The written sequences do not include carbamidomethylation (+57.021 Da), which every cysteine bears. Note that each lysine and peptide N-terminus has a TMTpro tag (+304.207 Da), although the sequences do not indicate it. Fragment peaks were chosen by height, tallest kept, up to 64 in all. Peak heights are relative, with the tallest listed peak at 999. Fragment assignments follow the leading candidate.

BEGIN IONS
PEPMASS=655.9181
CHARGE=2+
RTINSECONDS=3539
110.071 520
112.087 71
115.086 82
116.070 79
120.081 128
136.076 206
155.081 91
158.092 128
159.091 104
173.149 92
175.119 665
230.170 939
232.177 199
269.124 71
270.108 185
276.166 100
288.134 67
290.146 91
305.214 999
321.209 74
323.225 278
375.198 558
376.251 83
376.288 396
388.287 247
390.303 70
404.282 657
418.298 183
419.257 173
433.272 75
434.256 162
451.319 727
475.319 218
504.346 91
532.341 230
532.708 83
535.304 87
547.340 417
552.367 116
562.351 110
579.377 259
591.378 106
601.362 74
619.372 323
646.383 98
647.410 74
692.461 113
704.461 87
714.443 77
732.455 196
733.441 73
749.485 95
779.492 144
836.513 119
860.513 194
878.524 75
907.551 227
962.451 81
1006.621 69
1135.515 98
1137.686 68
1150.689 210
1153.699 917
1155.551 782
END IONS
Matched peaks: 451.319 (y1); 579.377 (y2); 692.461 (y3); 779.492 (y4); 836.513 (y5); 907.551 (y6); 404.282 (b1); 475.319 (b2); 532.341 (b3); 619.372 (b4); 732.455 (b5); 860.513 (b6); 562.351 (y2-NH3); 601.362 (b4-H2O); 714.443 (b5-H2O); 376.288 (a1); 504.346 (a3); 591.378 (a4); 704.461 (a5); 305.214 (cleaved tag)
Suggested sequence: VAGSLQK
Conf.: firm
Modified residues: only the fixed ones
Precursor error: +0.1 ppm
Intensity explained: 37%
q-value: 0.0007
Species: Mus musculus
Observed mass: 1309.822 Da

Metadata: Origin (species): Mus musculus. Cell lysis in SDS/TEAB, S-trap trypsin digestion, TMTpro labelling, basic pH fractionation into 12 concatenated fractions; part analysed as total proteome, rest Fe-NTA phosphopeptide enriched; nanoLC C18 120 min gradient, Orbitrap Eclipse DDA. Sample conditions: material: chondrocytes; extract: total protein (unenriched); fraction: 01. Proteolytic enzyme: trypsin.